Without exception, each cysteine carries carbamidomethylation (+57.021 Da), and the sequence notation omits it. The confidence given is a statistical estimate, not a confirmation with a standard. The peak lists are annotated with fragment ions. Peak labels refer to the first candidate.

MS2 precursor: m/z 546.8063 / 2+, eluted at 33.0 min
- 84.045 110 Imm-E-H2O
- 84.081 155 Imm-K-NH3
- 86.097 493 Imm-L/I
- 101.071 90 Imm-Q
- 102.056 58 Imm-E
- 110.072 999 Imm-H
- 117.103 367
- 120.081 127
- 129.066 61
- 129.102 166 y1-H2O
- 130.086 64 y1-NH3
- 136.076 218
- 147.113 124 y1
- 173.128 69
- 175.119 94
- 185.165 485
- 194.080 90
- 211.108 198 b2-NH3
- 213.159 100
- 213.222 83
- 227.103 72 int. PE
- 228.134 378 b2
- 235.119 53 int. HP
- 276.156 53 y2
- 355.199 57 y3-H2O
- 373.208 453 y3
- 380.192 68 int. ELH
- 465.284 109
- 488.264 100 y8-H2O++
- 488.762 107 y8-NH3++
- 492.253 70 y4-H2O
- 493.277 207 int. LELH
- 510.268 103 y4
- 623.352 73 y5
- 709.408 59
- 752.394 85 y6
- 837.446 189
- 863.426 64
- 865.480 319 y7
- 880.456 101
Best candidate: VQLELHPEK
Est. probability: 99%
Mods: none; Matched intensity: 68%; Backbone bonds with an ion: 7 of 8; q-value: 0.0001; Observed mass: 1091.598 Da; Order not fixed by the main ion series: V1-Q2

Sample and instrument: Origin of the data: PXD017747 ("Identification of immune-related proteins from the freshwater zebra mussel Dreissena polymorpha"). The origin of the sample is Dreissena polymorpha. Proteins were digested with trypsin. Tandem mass spectra were obtained on Q Exactive HF.